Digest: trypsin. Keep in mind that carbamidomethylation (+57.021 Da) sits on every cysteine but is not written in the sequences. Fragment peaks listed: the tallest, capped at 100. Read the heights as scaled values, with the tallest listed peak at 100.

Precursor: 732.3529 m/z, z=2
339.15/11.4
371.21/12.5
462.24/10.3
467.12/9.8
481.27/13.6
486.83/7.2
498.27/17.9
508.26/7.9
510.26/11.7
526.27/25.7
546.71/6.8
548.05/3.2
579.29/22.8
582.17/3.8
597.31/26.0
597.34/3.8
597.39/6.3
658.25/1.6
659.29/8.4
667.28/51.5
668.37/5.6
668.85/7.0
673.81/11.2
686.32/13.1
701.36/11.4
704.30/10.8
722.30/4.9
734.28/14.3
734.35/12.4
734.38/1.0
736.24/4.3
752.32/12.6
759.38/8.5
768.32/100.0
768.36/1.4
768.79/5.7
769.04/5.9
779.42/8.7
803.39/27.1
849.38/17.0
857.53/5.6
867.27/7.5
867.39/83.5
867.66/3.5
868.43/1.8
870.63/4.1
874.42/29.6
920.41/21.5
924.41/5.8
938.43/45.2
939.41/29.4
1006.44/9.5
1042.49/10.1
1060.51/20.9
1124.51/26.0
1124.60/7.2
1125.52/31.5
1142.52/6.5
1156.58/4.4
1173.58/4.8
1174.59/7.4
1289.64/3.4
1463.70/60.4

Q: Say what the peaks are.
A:
768.32,y6
867.39,y7
1463.70,precursor
667.28,y5
938.43,y8
803.39,y7-64
597.31,b5
1124.51,y9
526.27,b4
579.29,b5-18
920.41,y8-18
1060.51,y9-64
849.38,y7-18
508.26,b4-18
1142.52,b10

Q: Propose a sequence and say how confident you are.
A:
  EPLWAVTDETM(+15.99)R - 99%

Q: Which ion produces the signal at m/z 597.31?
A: For m/z 597.31, the assignment is b5: the first 5 residues (EPLWA), charge 1+.